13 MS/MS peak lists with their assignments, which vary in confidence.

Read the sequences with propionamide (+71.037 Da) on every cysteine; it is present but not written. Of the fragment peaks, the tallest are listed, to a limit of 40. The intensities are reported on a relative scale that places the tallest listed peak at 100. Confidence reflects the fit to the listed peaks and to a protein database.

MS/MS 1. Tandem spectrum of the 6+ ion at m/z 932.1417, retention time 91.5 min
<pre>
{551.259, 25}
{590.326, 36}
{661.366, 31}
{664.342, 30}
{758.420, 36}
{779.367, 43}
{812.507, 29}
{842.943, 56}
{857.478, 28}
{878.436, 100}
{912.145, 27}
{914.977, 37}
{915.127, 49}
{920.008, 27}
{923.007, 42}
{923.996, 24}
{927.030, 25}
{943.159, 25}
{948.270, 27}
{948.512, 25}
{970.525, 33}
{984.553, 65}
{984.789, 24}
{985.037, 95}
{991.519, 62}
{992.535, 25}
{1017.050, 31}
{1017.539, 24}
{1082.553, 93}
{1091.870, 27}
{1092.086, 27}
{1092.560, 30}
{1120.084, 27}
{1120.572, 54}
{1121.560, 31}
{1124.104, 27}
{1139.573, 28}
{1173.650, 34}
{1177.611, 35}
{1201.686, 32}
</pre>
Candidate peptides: unassigned

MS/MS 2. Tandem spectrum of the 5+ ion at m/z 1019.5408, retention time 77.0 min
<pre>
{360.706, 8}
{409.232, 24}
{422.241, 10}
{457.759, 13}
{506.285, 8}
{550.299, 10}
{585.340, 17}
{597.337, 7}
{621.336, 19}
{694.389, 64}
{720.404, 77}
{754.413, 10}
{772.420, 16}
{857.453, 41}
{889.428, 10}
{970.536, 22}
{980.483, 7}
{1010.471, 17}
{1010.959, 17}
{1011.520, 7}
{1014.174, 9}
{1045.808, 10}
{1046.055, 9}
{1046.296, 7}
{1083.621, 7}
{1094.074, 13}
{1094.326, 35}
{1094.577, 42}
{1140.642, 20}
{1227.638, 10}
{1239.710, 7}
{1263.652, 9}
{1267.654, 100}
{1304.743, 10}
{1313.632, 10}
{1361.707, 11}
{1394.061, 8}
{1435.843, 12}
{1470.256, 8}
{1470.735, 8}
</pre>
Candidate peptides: no confident match

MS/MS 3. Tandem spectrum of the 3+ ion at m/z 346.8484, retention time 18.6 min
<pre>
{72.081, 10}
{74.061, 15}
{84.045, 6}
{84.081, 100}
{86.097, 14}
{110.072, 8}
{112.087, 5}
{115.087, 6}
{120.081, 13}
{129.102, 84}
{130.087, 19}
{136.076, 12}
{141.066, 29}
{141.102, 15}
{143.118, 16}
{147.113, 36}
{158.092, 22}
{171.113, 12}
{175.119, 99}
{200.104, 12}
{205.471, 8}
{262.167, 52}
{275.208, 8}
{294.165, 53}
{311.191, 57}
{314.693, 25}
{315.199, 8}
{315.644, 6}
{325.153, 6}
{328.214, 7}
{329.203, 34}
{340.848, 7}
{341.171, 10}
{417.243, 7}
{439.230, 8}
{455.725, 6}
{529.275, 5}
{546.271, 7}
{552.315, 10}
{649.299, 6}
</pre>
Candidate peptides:
  SSSRSSGDKK [25%]
Peak annotations:
m/z 147.113: y1+
m/z 74.061: y1++
m/z 275.208: y2+
m/z 649.299: b7+
m/z 325.153: b7++
m/z 129.102: y1-H2O+
m/z 130.087: y1-NH3+
m/z 340.848: precursor-H2O+++
m/z 341.171: precursor-NH3+++
m/z 84.081: immonium K-NH3
m/z 112.087: immonium R-NH3

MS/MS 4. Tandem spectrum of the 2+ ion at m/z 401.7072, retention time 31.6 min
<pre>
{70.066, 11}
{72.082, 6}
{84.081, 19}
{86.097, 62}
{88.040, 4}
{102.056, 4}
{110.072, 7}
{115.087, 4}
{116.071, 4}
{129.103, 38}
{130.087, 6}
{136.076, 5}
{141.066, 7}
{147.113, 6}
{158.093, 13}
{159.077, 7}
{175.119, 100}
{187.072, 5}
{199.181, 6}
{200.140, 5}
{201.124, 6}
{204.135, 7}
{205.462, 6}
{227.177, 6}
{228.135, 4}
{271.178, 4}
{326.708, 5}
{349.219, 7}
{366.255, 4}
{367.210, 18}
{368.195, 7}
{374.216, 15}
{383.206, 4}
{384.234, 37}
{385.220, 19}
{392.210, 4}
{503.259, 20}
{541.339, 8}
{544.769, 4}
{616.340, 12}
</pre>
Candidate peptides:
  ADLEAQR [55%]
Peak annotations:
m/z 175.119: y1+
m/z 374.216: y3+
m/z 503.259: y4+
m/z 616.340: y5+
m/z 187.072: b2+
m/z 158.093: y1-NH3+
m/z 159.077: a2+
m/z 86.097: immonium L/I
m/z 88.040: immonium D
m/z 102.056: immonium E

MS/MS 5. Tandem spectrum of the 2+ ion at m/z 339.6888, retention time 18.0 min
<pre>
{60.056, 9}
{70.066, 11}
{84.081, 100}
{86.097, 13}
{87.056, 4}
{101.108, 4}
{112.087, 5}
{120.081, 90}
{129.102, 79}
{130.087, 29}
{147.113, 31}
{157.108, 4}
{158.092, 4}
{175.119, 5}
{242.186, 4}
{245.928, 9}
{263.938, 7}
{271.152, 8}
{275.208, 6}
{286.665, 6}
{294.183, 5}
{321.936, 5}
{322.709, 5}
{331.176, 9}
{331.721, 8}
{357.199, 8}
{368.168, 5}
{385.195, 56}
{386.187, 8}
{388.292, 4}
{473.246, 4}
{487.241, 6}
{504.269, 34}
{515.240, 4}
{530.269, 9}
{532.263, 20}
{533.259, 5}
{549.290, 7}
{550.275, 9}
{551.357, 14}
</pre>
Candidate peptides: not identified

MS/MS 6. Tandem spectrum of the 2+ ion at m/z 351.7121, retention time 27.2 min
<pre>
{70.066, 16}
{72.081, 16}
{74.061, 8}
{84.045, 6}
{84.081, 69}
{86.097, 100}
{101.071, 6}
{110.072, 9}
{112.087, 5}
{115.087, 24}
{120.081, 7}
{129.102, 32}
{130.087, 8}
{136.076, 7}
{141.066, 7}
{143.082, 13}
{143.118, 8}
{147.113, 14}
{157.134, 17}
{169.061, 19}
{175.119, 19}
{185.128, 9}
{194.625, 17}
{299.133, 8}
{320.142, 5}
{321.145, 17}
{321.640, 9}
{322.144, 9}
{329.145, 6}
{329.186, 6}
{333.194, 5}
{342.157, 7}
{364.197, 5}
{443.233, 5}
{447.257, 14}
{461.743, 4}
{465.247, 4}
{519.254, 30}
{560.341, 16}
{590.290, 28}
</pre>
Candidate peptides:
  AALTQAK [45%]
Peak annotations:
m/z 147.113: y1+
m/z 447.257: y4+
m/z 560.341: y5+
m/z 143.082: b2+
m/z 129.102: y1-H2O+
m/z 130.087: y1-NH3+
m/z 329.186: y3-NH3+
m/z 115.087: a2+
m/z 74.061: immonium T
m/z 84.045: immonium Q-NH3
m/z 84.081: immonium K-NH3
m/z 86.097: immonium L/I
m/z 101.071: immonium Q

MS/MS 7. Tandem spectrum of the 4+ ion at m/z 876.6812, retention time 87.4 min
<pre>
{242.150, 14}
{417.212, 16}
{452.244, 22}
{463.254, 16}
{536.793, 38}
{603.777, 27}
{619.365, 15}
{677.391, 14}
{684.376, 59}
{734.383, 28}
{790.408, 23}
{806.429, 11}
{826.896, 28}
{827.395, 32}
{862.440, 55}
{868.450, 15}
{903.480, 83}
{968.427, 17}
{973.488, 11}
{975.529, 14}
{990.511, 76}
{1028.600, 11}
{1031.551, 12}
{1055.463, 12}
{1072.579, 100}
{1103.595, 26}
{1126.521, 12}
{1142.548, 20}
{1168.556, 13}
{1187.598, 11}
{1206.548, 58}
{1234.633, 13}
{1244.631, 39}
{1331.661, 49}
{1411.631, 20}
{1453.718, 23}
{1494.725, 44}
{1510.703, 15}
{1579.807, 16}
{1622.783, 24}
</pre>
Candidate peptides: not identified

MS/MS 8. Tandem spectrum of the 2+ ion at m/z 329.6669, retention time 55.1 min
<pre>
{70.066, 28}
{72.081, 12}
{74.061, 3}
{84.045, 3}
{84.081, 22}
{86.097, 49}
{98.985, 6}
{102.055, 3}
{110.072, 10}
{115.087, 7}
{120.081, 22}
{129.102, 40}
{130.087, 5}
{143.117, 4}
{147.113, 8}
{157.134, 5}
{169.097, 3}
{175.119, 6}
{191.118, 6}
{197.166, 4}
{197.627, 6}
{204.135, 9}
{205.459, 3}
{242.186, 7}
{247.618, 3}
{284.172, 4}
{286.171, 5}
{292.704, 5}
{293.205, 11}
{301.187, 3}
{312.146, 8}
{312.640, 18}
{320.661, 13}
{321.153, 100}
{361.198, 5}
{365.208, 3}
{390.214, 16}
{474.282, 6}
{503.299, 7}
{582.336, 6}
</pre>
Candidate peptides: unknown

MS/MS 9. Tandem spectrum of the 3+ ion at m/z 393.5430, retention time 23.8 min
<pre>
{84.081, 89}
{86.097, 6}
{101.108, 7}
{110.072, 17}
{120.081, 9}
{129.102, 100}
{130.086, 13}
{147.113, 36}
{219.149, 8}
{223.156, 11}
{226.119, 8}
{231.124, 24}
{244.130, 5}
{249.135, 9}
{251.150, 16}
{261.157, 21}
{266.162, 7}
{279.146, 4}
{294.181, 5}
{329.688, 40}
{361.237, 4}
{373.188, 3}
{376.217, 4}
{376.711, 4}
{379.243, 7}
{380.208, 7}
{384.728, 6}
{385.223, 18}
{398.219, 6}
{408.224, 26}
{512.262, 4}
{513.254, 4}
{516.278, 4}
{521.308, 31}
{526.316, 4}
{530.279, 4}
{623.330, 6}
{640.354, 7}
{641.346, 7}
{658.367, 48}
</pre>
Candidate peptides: no peptide assigned

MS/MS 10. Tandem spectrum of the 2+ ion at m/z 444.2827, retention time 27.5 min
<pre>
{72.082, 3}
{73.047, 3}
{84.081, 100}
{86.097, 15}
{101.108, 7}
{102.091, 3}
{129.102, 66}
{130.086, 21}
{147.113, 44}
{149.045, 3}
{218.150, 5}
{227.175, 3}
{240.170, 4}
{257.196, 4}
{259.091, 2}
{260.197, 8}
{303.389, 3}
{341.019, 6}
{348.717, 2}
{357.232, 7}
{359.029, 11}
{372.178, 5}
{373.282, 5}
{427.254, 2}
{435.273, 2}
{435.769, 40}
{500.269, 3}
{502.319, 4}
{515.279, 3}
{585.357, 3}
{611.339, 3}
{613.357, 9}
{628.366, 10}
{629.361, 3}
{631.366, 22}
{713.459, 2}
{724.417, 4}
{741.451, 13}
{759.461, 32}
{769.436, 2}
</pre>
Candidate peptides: not identified

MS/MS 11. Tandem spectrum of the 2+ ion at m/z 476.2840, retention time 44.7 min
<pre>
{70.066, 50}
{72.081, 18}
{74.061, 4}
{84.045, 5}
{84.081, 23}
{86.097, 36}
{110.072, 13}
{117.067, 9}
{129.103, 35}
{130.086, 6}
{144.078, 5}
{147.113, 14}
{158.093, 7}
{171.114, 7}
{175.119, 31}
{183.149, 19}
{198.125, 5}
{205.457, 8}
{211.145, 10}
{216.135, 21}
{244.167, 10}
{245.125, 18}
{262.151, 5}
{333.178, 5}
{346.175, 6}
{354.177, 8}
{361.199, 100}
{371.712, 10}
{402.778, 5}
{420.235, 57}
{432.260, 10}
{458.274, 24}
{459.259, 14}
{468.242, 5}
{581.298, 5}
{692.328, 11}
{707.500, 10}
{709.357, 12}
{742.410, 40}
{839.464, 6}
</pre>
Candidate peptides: no reliable match

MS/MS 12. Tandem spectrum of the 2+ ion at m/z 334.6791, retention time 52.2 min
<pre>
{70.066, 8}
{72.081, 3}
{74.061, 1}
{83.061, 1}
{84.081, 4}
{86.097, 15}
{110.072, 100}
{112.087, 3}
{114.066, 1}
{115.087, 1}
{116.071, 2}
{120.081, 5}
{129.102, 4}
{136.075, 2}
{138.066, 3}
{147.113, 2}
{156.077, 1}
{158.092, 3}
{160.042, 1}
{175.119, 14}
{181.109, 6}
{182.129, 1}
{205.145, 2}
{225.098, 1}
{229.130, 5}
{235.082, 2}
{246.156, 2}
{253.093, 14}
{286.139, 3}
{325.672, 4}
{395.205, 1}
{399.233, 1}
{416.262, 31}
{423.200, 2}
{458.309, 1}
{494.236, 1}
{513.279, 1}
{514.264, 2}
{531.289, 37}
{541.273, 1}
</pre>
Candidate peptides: none found

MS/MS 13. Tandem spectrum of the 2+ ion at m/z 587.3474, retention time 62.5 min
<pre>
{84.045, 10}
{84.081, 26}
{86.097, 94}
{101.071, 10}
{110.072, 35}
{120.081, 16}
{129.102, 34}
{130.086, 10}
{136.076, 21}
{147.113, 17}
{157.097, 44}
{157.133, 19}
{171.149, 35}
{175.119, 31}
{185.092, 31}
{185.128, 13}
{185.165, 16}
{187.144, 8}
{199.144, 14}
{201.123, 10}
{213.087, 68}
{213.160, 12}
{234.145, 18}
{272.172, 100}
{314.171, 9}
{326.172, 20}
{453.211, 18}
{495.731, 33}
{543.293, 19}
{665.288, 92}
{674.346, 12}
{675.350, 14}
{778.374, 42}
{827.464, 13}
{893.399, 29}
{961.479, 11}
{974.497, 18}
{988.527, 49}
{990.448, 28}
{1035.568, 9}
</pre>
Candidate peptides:
  RVLDELTLSK [70%]
Peak annotations:
m/z 147.113: y1+
m/z 234.145: y2+
m/z 827.464: b7+
m/z 129.102: y1-H2O+
m/z 130.086: y1-NH3+
m/z 84.045: immonium E-H2O
m/z 84.081: immonium K-NH3
m/z 86.097: immonium L/I

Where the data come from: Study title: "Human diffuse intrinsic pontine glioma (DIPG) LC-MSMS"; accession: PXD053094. Species: Homo sapiens. Whole-cell lysates of DIPG cells immunoprecipitated with anti-Flag affinity gel, eluates run on SDS-PAGE, Coomassie-stained bands excised, in-gel digested and analysed by LC-MS/MS on a Q Exactive HF; database search against human UniProt at 1% FDR. Recorded for this sample: material: anti-Flag immunoprecipitate from whole-cell lysate; extract: Flag affinity pull-down, SDS-PAGE gel bands. Protease: trypsin. Tandem mass spectra were obtained on Q Exactive HF by means of HCD fragmentation.